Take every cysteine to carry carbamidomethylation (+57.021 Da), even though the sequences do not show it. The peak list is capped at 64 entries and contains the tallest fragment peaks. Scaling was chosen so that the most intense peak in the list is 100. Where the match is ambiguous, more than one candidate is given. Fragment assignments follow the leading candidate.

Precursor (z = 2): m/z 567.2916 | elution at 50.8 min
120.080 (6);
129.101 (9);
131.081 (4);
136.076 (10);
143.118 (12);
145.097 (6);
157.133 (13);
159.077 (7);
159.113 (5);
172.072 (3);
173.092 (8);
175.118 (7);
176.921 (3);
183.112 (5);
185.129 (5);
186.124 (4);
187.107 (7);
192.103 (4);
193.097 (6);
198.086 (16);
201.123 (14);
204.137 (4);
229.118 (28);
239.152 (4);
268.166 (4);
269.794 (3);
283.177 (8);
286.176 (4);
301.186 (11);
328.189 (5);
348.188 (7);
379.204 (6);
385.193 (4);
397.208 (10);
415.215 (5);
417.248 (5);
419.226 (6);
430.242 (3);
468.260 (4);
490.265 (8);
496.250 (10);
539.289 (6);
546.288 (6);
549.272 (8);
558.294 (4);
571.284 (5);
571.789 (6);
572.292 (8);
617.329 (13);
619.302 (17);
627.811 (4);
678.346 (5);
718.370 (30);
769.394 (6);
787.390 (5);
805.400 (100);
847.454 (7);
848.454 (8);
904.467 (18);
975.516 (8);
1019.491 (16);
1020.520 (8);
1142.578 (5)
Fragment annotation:
131.081: a2
159.077: b2
175.118: y1
198.086: b3-H2O
417.248: y3
546.288: y4
558.294: precursor-H2O 2+
617.329: y5
718.370: y6
787.390: y7-H2O
805.400: y7
975.516: y9
Suggested sequence: GTGISTAELER, confident
PTMs: none
Formula: C46H80N14O19
Calculated monoisotopic mass: 1132.5724 Da
Looks chimeric with: IDVSVEAASGGK [z=2] - b2 229.118, b3 328.189, y4 348.188, y5 419.226, y6 490.265, y7 619.302

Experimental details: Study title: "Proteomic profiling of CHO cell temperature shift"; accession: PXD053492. The sample was sourced from Cricetulus griseus. Sample conditions: strain: CHO-K1 (monoclonal antibody producing); material: cells; medium: SFM-II; treatment: temperature shift to 31 °C. Protease for the digest: trypsin. Mass spectrometer: Orbitrap Eclipse. Fragmentation method: HCD.